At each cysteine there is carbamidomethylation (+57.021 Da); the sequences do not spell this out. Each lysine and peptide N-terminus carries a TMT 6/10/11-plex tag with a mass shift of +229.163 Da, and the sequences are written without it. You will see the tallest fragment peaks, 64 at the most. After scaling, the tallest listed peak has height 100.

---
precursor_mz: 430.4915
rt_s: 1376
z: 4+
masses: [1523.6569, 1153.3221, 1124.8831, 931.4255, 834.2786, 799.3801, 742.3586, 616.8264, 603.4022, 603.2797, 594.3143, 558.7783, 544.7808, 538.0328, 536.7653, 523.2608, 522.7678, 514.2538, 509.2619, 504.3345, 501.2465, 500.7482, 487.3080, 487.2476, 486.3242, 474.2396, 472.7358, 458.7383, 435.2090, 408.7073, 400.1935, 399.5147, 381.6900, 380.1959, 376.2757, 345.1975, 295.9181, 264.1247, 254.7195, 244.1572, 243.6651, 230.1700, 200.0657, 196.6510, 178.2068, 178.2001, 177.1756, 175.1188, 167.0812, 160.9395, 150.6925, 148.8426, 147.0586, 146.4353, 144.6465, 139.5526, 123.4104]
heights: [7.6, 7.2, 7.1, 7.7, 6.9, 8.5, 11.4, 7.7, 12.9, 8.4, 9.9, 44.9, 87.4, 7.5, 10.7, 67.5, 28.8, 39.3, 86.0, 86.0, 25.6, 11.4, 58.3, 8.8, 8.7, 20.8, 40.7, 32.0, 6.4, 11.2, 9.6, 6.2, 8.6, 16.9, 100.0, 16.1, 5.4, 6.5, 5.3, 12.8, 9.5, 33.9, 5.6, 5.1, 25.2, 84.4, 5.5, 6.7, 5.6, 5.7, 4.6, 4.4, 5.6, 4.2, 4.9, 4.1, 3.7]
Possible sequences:
#1 DEERGQTAVQK | 0.99
Mods: only the fixed ones; Theoretical neutral mass: 1717.9365 Da; Precursor neutral mass: 1717.937 Da; Residues the ladder does not order: none
Interpreted peaks:
y1	376.2757
y2	504.3345
b7²⁺	523.2608
y2-NH3	487.3080
b8²⁺	558.7783
b6²⁺	472.7358
b7-H2O²⁺	514.2538
whole tag	230.1700
b2	474.2396
b4²⁺	380.1959
b1	345.1975
y3	603.4022
y2-NH3²⁺	244.1572
b4-NH3	742.3586
b5²⁺	408.7073
b5-NH3²⁺	400.1935
y2-H2O	486.3242
b5-NH3	799.3801
b3	603.2797

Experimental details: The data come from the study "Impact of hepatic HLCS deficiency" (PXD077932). Sample from Mus musculus. Sample details: run type: fraction series; material: liver; genotype: Hlcs floxed; time: 24 h fasted; tmt mix: eGFP-injected control and iCre-injected Hlcs liver knockout; fraction: 11. Protease: trypsin. Setup: Orbitrap Fusion Lumos, HCD.